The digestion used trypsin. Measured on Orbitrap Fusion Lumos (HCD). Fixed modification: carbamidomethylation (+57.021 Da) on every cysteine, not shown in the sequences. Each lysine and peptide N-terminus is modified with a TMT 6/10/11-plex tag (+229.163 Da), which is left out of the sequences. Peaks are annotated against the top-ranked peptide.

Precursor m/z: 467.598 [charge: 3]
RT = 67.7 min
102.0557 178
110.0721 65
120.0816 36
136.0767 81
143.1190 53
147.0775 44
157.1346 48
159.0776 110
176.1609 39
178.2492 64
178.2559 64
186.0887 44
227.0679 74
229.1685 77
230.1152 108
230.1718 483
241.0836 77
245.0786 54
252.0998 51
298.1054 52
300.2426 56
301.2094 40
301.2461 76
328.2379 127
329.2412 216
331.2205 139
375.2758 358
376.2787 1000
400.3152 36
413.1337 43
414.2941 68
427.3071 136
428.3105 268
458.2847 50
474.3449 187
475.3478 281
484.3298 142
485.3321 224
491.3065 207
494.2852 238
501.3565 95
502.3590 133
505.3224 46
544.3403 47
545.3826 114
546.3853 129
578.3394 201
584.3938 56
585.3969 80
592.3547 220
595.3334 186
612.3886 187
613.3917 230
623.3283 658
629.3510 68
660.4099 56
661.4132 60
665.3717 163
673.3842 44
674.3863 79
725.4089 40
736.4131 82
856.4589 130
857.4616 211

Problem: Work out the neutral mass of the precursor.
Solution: Multiplying (m/z − 1.00728) by 3 gives a neutral mass of 1399.772 Da.

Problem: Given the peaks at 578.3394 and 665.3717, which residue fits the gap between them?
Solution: Here the gap is 87.0323, a match for serine (S) with its residue mass of 87.0320.

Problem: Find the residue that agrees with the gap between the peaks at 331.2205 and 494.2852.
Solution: That is a gap of 163.0647, so it matches tyrosine (Y) (residue mass 163.0633).

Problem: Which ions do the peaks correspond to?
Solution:
* 376.2787 = y1 +K
* 491.3065 = y2 +D
* 578.3394 = y3 +S
* 665.3717 = y4 +S
* 331.2205 = b1 +T
* 494.2852 = b2 +Y
* 623.3283 = b3 +E
* 736.4131 = b4 +I
* 595.3334 = a3
* 102.0557 = immonium E
* 136.0767 = immonium Y
* 230.1718 = tag ion

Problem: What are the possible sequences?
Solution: TYEISSDK 0.99
Looks chimeric with: VVGQEDAVK, charge 3, m/z 468.29; its peaks: b2 428.3105, y2 475.3478, b3 485.3321, y3 546.3853, b4 613.3917, y4 661.4132, b6 857.4616